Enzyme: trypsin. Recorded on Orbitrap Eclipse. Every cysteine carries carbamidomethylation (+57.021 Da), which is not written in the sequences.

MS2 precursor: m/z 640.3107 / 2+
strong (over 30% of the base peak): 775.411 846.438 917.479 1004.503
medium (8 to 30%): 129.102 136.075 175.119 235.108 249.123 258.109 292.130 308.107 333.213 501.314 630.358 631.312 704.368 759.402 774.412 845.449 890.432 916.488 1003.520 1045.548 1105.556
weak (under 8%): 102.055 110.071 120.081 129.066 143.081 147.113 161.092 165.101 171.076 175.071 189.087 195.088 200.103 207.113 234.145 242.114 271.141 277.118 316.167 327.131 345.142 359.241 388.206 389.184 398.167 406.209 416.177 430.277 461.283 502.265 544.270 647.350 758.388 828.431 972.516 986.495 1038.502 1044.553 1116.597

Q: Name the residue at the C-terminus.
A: That is arginine (R).

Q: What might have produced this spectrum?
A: SSTSASEEAAALR (99%)

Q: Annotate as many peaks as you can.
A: y1 = 175.12, y3 = 359.24, y4 = 430.28, y5 = 501.31, y6 = 630.36, y7 = 759.40, y8 = 846.44, y9 = 917.48, y10 = 1004.50, y11 = 1105.56, b2 = 175.07, y8-18 = 828.43, y10-18 = 986.50, y11-18^2 = 544.27, b3-18 = 258.11, b4-18 = 345.14, b5-18 = 416.18, prec-18^2 = 631.31, int. AA = 143.08, int. ST-28 = 161.09, int. ST-18 = 171.08, int. ST = 189.09, Imm-E = 102.06
Probable second peptide in the scan: YAGAAAGAETIQR (2+), giving b2 = 235.11, b3 = 292.13, y7 = 774.41, y8 = 845.45, y9 = 916.49